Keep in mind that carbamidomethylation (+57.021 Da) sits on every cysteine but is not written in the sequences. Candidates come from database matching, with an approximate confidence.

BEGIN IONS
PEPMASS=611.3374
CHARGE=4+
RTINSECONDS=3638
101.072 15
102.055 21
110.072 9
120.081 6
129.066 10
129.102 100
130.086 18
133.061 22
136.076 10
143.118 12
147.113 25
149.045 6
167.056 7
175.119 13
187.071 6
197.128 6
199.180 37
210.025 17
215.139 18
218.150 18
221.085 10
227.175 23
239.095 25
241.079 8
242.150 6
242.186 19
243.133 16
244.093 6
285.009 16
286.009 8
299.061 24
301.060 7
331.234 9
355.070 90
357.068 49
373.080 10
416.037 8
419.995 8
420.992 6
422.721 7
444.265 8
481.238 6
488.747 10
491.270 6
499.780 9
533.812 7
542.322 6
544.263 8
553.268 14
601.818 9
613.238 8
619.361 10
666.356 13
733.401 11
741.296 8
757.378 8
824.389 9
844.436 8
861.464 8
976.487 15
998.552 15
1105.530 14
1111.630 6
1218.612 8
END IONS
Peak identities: 147.11 = y1 +K; 218.15 = y2 +A; 331.23 = y3 +L; 619.36 = y5 +CK; 733.40 = y6 +N; 861.46 = y7 +Q; 976.49 = y8 +D; 488.75 = y8 2+; 1105.53 = y9 +E; 553.27 = y9 2+; 1218.61 = y10 +L; 666.36 = y11 2+ +I; 242.19 = b2 +LK; 998.55 = b8; 499.78 = b8 2+; 1111.63 = b9 +I; 129.10 = y1-H2O; 130.09 = y1-NH3; 844.44 = y7-NH3; 422.72 = y7-NH3 2+; 544.26 = y9-H2O 2+; 491.27 = b8-NH3 2+; 101.07 = Q immonium; 102.06 = E immonium
Peptide call: LKKLEEEQIILEDQNCKLAK (0.99)
Elemental formula: C106H184N28O35S
Monoisotopic mass: 2441.3200 Da
Mass error: +0.2 ppm
Matched intensity: 40%
Taxon: Homo sapiens
Observed mass: 2441.320 Da
Order not fixed by the main ion series: L1-K2, K3-Q8, C16-K17

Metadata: The analysed material came from Homo sapiens. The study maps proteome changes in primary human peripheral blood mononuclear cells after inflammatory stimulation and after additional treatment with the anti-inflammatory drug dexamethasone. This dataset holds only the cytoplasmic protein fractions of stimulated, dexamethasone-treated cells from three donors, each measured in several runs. The sample: material: peripheral blood mononuclear cells; treatment: inflammatory stimulation plus dexamethasone; extract: cytoplasmic proteins. Peptides were produced with trypsin as the protease. Acquired with HCD fragmentation.